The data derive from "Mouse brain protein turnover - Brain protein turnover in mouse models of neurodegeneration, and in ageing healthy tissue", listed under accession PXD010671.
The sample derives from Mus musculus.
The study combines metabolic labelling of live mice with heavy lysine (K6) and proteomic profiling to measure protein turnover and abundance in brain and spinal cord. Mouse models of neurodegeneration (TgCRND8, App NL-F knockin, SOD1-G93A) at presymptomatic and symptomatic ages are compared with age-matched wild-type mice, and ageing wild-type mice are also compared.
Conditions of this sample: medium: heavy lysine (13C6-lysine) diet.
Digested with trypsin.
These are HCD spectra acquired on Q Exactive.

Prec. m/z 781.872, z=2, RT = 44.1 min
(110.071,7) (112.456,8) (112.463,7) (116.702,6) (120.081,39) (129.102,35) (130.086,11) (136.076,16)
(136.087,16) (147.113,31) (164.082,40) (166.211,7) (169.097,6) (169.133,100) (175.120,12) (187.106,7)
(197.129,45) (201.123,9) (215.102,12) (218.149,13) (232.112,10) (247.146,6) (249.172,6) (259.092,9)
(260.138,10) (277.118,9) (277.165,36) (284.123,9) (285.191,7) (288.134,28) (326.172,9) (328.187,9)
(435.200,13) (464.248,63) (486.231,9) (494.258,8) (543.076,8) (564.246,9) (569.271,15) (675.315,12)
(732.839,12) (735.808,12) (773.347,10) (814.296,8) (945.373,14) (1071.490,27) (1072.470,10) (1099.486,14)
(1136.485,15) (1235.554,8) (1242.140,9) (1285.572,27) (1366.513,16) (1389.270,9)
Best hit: VDLVDESGYVPGYK with a sodium ion in place of a proton (+21.982 Da) (unlocalised) (prob. 40%)
Precursor neutral mass: 1561.729 Da
Peak labels: 147.11 [y1], 464.25 [y4], 1136.49 [y10], 1235.55 [y11], 215.10 [b2], 328.19 [b3], 1099.49 [b10], 129.10 [y1-H2O], 130.09 [y1-NH3], 187.11 [a2], 1071.49 [a10], 136.08 [Imm-Y]